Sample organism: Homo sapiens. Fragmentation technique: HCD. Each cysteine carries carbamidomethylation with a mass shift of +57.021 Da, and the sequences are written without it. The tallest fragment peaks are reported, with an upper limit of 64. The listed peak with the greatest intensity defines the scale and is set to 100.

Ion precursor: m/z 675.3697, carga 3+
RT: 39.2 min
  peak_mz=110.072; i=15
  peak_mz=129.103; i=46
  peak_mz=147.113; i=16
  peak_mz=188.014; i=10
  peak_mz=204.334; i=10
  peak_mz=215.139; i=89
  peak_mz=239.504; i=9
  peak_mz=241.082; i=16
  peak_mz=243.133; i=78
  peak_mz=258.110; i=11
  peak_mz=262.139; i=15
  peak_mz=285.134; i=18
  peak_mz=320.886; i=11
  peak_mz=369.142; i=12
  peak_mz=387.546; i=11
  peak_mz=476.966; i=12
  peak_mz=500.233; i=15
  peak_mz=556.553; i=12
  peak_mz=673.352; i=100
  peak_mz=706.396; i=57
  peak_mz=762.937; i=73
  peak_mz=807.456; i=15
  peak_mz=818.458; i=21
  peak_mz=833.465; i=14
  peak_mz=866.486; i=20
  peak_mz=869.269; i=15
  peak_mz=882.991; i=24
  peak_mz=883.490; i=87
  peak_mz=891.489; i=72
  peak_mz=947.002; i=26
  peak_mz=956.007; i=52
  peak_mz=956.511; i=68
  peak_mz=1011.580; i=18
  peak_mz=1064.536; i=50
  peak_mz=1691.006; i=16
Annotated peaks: 147.113 (y(1) +K), 262.139 (y(2) +D), 673.352 (y(6)), 883.490 (y(8) +PI), 1011.580 (y(9) +K), 706.396 (y(13)++), 762.937 (y(14)++ +L), 891.489 (y(16)++ +EQ), 956.007 (y(17)++ +E), 243.133 (b(2) +IE), 500.233 (b(4) +EQ), 129.103 (y(1)-H2O), 818.458 (y(15)-NH3++), 947.002 (y(17)-H2O++), 215.139 (a(2)), 258.110 (internal-EQ), 956.511 (y(17)++ 13C)
Possible peptides: {"IEEQLGTEIKPIPSNIDK": "confident"}
Modifications: none; Calculated monoisotopic mass: 2023.0837 Da; Protein match: Probable ATP-dependent RNA helicase DDX6 (DDX6, P26196); Protein positions: 449-466; Species: Homo sapiens; Observed mass: 2023.087 Da; Order not shown by the fragments: E3-Q4, G6-I9, P11-I12, P13-I16